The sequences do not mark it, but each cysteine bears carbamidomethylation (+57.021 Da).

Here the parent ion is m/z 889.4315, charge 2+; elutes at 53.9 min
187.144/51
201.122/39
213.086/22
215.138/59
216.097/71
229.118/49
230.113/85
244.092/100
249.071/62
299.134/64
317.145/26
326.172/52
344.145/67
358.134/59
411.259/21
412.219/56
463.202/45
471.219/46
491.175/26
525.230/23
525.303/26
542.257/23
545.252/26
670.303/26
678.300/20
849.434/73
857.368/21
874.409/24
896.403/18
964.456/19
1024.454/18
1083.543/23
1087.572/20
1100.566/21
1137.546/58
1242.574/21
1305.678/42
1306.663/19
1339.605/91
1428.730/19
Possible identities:
1) NENLAANFLLSQTLDD: 99%
Precursor mass error: -2.6 ppm | Intensity explained: 43% | Protein: UV excision repair protein RAD23 (NEZAVI_LOCUS6097, A0A9P0H5P4) | Protein positions: 320-335 | Taxon: Nezara viridula | Measured neutral mass: 1776.848 Da
Annotated peaks:
187.144/51 "?"
201.122/39 "?"
213.086/22 "?"
215.138/59 "?"
216.097/71 "a2"
229.118/49 "?"
230.113/85 "?"
244.092/100 "b2"
249.071/62 "y2"
299.134/64 "internal-SQT-H2O"
317.145/26 "internal-SQT"
326.172/52 "?"
344.145/67 "y3-H2O"
358.134/59 "b3"
411.259/21 "?"
412.219/56 "?"
463.202/45 "y4"
471.219/46 "b4"
491.175/26 "?"
525.230/23 "b5-NH3"
525.303/26 "?"
542.257/23 "b5"
545.252/26 "?"
670.303/26 "?"
678.300/20 "y6"
849.434/73 "?"
857.368/21 "b8-NH3"
874.409/24 "b8"
896.403/18 "?"
964.456/19 "?"
1024.454/18 "?"
1083.543/23 "b10-NH3"
1087.572/20 "?"
1100.566/21 "b10"
1137.546/58 "?"
1242.574/21 "?"
1305.678/42 "?"
1306.663/19 "?"
1339.605/91 "?"
1428.730/19 "?"

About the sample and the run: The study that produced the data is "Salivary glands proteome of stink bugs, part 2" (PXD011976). The sample was prepared from Nezara viridula. Proteins were proteolysed with trypsin. What were the spectra measured on? Q Exactive Plus.